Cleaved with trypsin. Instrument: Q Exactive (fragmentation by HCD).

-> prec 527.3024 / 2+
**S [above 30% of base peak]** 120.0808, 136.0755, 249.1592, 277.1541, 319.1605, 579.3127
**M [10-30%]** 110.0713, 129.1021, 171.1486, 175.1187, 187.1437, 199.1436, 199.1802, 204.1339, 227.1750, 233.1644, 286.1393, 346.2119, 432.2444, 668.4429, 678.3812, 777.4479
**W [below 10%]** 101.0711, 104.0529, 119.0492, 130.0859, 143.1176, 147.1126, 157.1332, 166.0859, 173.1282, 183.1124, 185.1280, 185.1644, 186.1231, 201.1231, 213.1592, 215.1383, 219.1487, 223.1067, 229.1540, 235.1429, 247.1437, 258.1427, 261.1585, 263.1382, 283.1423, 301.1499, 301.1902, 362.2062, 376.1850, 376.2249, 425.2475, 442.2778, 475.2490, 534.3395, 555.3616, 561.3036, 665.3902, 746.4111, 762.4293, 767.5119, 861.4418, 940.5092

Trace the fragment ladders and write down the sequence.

The precursor's neutral mass is 1052.590 Da, given m/z 527.3024 and charge 2+.

The y-ion series, read from the C-terminus, with a start of 19.018 (water plus a proton):
y1 147.1126: +128.0948 = K
y2 204.1339: +57.0213 = G
y3 319.1605: +115.0266 = D
y4 432.2444: +113.0839 = L/I
y5 579.3127: +147.0683 = F
y6 678.3812: +99.0685 = V
y7 777.4479: +99.0667 = V
y8 940.5092: +163.0613 = Y
Mass difference, last y ion to MH+: 113.09 = L/I

In the b series, reading runs from the N-terminus and begins at a proton (1.007):
b2 277.1541: +276.1468 = possibly L/I + Y
b3 376.2249: +99.0708 = V

With a calculated mass of 1052.591 Da, LYVVFLDGK is the matched peptide. Note that the steps do not separate L from I.

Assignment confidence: very strong, 99%
Assignments:
ion	m/z
y1	147.1126
y2	204.1339
y3	319.1605
y4	432.2444
y5	579.3127
y6	678.3812
y7	777.4479
y8	940.5092
b2	277.1541
b3	376.2249
y1-H2O	129.1021
y1-NH3	130.0859
y2-H2O	186.1231
y3-H2O	301.1499
y5-H2O	561.3036
a2	249.1592
int. VV-CO	171.1486
int. VV	199.1436
int. VF-CO	219.1487
int. FL-CO	233.1644
int. YV-CO	235.1429
int. VF	247.1437
int. FL	261.1585
int. YV	263.1382
int. LDG	286.1393
int. VVF	346.2119
int. YVV	362.2062
int. FLD	376.1850
immonium F	120.0808
immonium Y	136.0755